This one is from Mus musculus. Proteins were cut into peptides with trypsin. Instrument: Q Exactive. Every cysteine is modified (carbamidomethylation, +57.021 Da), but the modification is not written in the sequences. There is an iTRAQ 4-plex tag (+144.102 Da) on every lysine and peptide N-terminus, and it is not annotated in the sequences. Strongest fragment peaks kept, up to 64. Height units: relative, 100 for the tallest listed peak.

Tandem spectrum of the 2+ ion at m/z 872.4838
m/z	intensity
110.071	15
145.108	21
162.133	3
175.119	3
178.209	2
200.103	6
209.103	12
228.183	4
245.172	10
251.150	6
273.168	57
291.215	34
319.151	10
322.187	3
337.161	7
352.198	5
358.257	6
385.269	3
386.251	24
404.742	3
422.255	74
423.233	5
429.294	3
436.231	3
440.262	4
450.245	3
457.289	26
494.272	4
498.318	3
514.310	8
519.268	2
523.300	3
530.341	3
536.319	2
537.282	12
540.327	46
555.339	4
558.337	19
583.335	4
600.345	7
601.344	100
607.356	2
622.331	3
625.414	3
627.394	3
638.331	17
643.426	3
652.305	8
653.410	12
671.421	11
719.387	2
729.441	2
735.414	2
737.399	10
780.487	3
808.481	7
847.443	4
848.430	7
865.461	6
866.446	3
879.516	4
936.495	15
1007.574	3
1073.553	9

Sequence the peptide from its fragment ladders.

The precursor at m/z 872.4838, charge 2+, has a neutral mass of 1742.953 Da.

y fragments, read from the C-terminus, starting with one water and one proton (19.018):
y1 291.215: +272.197 = K(+144.10)
y2 422.255: +131.040 = M
y3 537.282: +115.027 = D
y4 638.331: +101.049 = T
y5 737.399: +99.068 = V
y6 865.461: +128.062 = Q
y7 936.495: +71.034 = A
y8 1073.553: +137.058 = H
The gap from the last y ion to the whole peptide (MH+) is 670.41, which corresponds to an unread stretch

In the b series, reading runs from the N-terminus and begins at a proton (1.007):
b1 273.168: +272.161 = Q with the terminal +144.10
b2 386.251: +113.083 = L/I
b3 457.289: +71.038 = A
b4 558.337: +101.048 = T
b5 671.421: +113.084 = L/I
b6 808.481: +137.060 = H
b7 879.516: +71.035 = A
b8 1007.574: +128.058 = Q

Matched to QIATLHAQVTDMK, 1742.959 Da calc. The steps do not tell L from I, so the letters chosen there are not shown by the ladders.

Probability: 0.99
Explained peaks:
422.255	y2
273.168	b1
540.327	b4-H2O
291.215	y1
457.289	b3
386.251	b2
145.108	tag ion
558.337	b4
638.331	y4
936.495	y7
110.071	immonium H
537.282	y3
209.103	internal HA
653.410	b5-H2O
671.421	b5
245.172	a1
737.399	y5
1073.553	y8
808.481	b6
337.161	internal HAQ
848.430	y6-NH3
251.150	internal LH
865.461	y6
358.257	a2
200.103	internal AQ
352.198	internal TLH
423.233	internal ATLH
879.516	b7
440.262	b7^2+
847.443	y6-H2O
322.187	internal LHA
436.231	internal HAQV
404.742	b6^2+
780.487	a6
643.426	a5
429.294	a3
530.341	a4
1007.574	b8
450.245	internal LHAQ
719.387	y5-H2O
519.268	y3-H2O